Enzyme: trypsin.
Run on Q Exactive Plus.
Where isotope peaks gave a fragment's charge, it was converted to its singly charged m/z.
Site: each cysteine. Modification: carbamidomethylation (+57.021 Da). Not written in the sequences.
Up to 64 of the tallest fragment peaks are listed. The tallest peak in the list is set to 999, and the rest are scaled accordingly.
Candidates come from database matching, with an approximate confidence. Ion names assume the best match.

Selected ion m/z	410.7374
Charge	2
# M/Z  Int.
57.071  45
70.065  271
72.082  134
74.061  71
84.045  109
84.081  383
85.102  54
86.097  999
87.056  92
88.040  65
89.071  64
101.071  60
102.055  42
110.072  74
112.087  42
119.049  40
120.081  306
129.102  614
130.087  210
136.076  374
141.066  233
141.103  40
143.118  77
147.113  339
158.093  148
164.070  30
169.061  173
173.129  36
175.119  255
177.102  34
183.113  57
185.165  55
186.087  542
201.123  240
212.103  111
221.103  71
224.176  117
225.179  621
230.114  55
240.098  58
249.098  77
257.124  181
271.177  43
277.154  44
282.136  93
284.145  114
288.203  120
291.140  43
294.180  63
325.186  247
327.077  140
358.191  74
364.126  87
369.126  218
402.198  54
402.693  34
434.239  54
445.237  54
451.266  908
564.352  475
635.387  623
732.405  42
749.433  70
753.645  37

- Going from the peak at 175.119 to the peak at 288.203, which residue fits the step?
  The residue matching the gap of 113.084 is leucine or isoleucine (L/I), residue mass 113.084.

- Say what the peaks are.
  [(86.10, "imm(L/I)"), (87.06, "imm(N)"), (112.09, "imm(R-NH3)"), (136.08, "imm(Y)"), (158.09, "a2"), (169.06, "b2-NH3"), (175.12, "y1"), (186.09, "b2"), (240.10, "b3-NH3"), (257.12, "b3"), (271.18, "y2-NH3"), (277.15, "int(LY)"), (288.20, "y2"), (434.24, "y3-NH3"), (451.27, "y3"), (564.35, "y4"), (635.39, "y5"), (732.41, "y6-NH3"), (749.43, "y6")]

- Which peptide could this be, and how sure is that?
  1. ANALYLR: high

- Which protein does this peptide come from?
  Glutamine cyclotransferase (Fjoh_1483, A5FJV3), residues 219 to 225.

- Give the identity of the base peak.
  mz=86.097; ion=imm(L/I); description=the immonium ion of leucine or isoleucine

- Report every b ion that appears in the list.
  b2 and b3.